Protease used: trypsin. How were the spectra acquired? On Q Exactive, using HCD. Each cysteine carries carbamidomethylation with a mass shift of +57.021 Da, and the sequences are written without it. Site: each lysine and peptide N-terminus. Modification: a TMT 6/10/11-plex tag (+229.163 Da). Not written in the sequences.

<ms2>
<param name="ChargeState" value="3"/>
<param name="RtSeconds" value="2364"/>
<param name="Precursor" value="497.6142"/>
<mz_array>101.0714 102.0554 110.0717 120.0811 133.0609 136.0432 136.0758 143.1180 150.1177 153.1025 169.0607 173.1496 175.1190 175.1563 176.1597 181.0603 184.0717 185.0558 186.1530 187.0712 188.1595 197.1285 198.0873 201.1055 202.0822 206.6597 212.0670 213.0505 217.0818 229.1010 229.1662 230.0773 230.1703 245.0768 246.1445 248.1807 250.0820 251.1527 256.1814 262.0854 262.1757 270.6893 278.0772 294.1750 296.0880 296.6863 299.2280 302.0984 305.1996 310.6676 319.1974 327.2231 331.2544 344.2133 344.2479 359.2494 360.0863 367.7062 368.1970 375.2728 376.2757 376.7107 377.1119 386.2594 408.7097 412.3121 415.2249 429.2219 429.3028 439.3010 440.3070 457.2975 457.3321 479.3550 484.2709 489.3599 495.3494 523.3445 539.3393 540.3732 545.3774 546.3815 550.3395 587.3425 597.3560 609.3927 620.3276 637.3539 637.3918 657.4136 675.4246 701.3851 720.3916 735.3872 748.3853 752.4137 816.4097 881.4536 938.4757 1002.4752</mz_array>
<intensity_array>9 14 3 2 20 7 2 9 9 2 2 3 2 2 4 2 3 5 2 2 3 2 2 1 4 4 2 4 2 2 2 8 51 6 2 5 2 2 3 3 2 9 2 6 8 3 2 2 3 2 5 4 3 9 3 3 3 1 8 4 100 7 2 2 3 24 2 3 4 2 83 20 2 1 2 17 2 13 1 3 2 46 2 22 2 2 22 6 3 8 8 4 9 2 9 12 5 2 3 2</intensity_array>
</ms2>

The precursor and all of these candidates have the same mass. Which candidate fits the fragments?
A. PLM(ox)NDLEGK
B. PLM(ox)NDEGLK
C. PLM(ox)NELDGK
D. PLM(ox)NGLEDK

B. Counting the matched b and y ions gives 7 for A, 10 for B, 5 for C and 5 for D.

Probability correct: 0.99
Assigned peaks: {"102.0554": "imm E", "169.0607": "internal EG-H2O", "187.0712": "internal EG", "202.0822": "internal ND-CO", "217.0818": "internal DE-CO", "230.0773": "internal ND", "230.1703": "cleaved tag", "245.0768": "internal DE", "262.0854": "internal M(ox)N", "299.2280": "a1", "302.0984": "internal DEG", "327.2231": "b1", "359.2494": "y1-NH3", "376.2757": "y1", "377.1119": "internal M(ox)ND", "412.3121": "a2", "440.3070": "b2", "489.3599": "y2", "523.3445": "b3-CH4SO", "546.3815": "y3", "587.3425": "b3", "637.3918": "b4-CH4SO", "657.4136": "y4-H2O", "675.4246": "y4", "701.3851": "b4", "752.4137": "b5-CH4SO", "816.4097": "b5", "881.4536": "b6-CH4SO", "938.4757": "b7-CH4SO", "1002.4752": "b7"}